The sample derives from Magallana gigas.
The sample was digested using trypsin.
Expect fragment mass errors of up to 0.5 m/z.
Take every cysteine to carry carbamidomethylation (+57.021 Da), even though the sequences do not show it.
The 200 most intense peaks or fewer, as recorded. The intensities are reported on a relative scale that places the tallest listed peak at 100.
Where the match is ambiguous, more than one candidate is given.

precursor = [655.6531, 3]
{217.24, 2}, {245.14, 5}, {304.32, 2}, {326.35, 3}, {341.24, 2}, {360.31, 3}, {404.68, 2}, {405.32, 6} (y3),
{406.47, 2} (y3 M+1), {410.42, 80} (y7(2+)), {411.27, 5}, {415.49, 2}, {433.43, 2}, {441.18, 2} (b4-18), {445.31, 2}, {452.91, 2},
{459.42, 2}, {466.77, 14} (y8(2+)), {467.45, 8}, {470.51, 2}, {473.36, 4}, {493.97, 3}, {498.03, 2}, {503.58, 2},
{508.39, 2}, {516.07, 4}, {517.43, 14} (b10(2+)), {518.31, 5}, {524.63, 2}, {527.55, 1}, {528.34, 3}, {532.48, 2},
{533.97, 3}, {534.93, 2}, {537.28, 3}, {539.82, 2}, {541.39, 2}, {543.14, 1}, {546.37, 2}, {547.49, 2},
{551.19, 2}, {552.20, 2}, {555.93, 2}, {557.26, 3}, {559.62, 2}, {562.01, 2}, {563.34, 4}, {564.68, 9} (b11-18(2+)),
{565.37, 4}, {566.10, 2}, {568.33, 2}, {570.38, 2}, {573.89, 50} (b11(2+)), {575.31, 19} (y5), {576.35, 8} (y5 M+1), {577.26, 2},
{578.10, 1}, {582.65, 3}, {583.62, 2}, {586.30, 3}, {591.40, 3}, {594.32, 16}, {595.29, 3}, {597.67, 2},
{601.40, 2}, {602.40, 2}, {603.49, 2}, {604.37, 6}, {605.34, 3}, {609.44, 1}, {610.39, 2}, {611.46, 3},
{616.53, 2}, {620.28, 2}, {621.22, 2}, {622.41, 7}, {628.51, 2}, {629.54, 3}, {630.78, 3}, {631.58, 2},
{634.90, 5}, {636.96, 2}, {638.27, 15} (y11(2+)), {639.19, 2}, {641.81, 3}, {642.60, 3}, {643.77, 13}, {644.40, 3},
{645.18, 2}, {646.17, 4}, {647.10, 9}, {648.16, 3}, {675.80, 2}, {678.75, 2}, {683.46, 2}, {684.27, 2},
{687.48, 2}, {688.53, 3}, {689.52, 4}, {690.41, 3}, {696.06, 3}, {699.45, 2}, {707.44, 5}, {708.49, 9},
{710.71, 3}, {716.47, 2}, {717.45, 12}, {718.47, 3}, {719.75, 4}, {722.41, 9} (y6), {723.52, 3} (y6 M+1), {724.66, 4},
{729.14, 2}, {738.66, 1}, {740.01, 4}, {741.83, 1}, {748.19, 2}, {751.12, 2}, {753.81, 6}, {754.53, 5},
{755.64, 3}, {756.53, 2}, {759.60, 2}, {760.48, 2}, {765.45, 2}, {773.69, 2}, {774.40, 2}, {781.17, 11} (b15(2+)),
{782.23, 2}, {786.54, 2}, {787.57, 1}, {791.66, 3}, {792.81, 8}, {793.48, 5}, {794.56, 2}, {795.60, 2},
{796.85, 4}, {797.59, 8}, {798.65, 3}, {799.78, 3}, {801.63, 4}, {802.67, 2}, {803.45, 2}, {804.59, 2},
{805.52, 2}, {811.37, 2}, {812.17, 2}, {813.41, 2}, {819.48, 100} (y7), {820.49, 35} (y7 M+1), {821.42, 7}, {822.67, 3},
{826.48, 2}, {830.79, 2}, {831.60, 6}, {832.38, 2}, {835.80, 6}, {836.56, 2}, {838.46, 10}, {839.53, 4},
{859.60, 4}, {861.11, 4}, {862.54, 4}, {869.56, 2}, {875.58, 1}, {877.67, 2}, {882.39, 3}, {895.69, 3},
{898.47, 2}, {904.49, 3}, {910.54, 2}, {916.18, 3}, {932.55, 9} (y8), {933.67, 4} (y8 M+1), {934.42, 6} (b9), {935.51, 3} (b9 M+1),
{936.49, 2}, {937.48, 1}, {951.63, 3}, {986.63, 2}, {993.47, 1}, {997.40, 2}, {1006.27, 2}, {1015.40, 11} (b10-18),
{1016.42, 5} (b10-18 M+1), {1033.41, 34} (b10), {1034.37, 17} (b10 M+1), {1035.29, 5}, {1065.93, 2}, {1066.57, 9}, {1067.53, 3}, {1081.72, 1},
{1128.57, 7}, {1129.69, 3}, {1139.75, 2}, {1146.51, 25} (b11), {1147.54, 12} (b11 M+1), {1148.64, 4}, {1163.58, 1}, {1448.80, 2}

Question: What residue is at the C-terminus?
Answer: That is arginine (R).

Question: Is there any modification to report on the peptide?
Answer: No, none to report.

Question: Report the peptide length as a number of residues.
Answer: The peptide has 18 residues.

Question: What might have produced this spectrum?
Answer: ELTDSGSDEVLPFGITER (prob. 0.99)

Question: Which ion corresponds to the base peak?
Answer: m/z 819.48 is identified as y7, representing the last 7 residues (PFGITER), charge 1+.

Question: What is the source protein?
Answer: Mitochondria-eating protein C-terminal domain-containing protein (CGI_10002332, K1PU25), residues 430 to 447.